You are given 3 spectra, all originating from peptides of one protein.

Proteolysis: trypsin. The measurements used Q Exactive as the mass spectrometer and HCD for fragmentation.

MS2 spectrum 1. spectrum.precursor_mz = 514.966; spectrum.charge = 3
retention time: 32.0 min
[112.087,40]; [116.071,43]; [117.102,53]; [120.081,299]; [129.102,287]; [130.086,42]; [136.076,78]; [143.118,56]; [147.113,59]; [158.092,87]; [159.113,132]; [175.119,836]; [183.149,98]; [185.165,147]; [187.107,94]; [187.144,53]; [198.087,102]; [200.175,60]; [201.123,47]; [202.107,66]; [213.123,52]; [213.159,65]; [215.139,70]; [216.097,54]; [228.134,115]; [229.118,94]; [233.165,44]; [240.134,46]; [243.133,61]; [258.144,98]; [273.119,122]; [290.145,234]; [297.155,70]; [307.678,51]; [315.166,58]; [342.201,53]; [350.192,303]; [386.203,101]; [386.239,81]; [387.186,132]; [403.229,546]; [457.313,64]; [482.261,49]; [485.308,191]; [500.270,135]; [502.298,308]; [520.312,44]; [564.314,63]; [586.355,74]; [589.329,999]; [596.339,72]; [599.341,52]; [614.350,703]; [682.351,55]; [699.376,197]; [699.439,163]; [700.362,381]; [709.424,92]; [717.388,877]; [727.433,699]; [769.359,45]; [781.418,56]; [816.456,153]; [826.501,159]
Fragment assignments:
175.119	y1 +R
290.145	y2 +D
403.229	y3 +L
502.298	y4 +V
589.329	y5 +S
717.388	y6 +Q
816.456	y7 +V
386.239	b4
485.308	b5 +V
614.350	b6 +E
307.678	b6²⁺
727.433	b7 +L
826.501	b8 +V
158.092	y1-NH3
273.119	y2-NH3
386.203	y3-NH3
699.376	y6-H2O
700.362	y6-NH3
350.192	y6-H2O²⁺
596.339	b6-H2O
709.424	b7-H2O
200.175	a2
457.313	a5
586.355	a6
699.439	a7
159.113	internal-VS-CO
185.165	internal-LV-CO
187.107	internal-VS
198.087	internal-QS-H2O
201.123	internal-VE-CO
213.159	internal-LV
215.139	internal-EL-CO
216.097	internal-QS
228.134	internal-VQ
229.118	internal-VE
240.134	internal-VSA-H2O
243.133	internal-EL
258.144	internal-VSA
297.155	internal-VQS-H2O
315.166	internal-VQS
342.201	internal-VEL
387.186	internal-SAVE
112.087	imm R-NH3
Peptide: KVSAVELVQSVLDR
Probability correct: 0.99

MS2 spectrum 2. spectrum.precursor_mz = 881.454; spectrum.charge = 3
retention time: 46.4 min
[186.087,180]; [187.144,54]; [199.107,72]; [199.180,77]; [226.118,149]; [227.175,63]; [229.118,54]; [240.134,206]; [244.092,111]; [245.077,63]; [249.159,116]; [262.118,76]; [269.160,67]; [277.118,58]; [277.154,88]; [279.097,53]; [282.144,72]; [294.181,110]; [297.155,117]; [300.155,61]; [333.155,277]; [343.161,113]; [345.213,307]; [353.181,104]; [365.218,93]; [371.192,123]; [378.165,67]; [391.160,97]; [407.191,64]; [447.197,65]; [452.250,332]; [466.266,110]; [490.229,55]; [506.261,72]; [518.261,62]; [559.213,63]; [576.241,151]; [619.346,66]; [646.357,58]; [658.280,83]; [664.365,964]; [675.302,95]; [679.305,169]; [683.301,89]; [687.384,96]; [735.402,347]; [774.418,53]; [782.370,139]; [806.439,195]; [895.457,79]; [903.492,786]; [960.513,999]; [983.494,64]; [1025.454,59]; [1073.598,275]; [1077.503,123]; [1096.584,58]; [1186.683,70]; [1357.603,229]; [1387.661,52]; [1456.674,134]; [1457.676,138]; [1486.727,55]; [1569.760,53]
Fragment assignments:
294.181	y2 +FK
365.218	y3 +A
466.266	y4 +T
664.365	y6 +PT
735.402	y7 +A
806.439	y8 +A
903.492	y9 +P
452.250	y9²⁺
960.513	y10 +G
1073.598	y11 +L
1186.683	y12 +L
186.087	b2 +NA
333.155	b3 +F
447.197	b4 +N
576.241	b5 +E
1357.603	b11
679.305	b11²⁺
1456.674	b12 +V
1569.760	b13 +L
277.154	y2-NH3
646.357	y6-H2O
559.213	b5-NH3
658.280	b6-NH3
199.107	internal-PT
199.180	internal-LL-CO
226.118	internal-GPA
227.175	internal-LL
229.118	internal-EV
240.134	internal-PAA
244.092	internal-NE
262.118	internal-FN
277.118	internal-FE
279.097	internal-YD
282.144	internal-PTT-H2O
297.155	internal-GPAA
300.155	internal-PTT
343.161	internal-NEV
371.192	internal-APTT
378.165	internal-YDV
391.160	internal-FNE
407.191	internal-KYD
490.229	internal-FNEV
506.261	internal-KYDV
518.261	internal-PTTAF
1457.676	b12 isotope
Peptide: NAFNEVFEKYDVLLGPAAPTTAFK
Probability correct: 0.99

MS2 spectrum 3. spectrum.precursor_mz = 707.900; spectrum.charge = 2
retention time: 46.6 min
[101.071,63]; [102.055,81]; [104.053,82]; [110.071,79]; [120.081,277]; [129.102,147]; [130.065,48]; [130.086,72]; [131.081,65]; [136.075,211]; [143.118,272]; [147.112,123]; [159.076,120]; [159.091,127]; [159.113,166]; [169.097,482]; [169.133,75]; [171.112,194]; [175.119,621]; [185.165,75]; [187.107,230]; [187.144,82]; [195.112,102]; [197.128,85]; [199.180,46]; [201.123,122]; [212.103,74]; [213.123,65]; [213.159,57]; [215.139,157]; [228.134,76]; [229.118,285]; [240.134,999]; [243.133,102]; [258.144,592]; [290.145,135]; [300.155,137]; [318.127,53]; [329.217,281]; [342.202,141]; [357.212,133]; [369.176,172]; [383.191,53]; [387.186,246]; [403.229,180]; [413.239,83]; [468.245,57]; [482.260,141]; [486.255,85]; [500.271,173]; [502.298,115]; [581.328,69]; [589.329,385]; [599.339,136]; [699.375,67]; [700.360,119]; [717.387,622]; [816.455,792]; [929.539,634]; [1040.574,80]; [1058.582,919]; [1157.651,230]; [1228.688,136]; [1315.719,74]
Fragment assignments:
175.119	y1 +R
290.145	y2 +D
403.229	y3 +L
502.298	y4 +V
589.329	y5 +S
717.387	y6 +Q
816.455	y7 +V
929.539	y8 +L
1058.582	y9 +E
1157.651	y10 +V
1228.688	y11 +A
1315.719	y12 +S
187.107	b2 +VS
258.144	b3 +A
357.212	b4 +V
486.255	b5 +E
599.339	b6 +L
700.360	y6-NH3
1040.574	y9-H2O
169.097	b2-H2O
240.134	b3-H2O
468.245	b5-H2O
581.328	b6-H2O
159.113	a2
329.217	a4
131.081	internal-SA-CO
143.118	internal-AV-CO
159.076	internal-SA
171.112	internal-AV
185.165	internal-LV-CO
201.123	internal-VE-CO
213.159	internal-LV
215.139	internal-EL-CO
228.134	internal-VQ
229.118	internal-VE
243.133	internal-EL
300.155	internal-AVE
342.202	internal-VEL
387.186	internal-SAVE
413.239	internal-AVEL
101.071	imm Q
102.055	imm E
Peptide: VSAVELVQSVLDR
Probability correct: 0.99

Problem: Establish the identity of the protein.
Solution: Glutamyl-tRNA(Gln) amidotransferase subunit A (gatA, A3DE85, Acetivibrio thermocellus).

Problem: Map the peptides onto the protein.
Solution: KVSAVELVQSVLDR (19-32), VSAVELVQSVLDR (20-32), NAFNEVFEKYDVLLGPAAPTTAFK (387-410).

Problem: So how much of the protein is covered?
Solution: That is 38 of 486 residues, so 8%.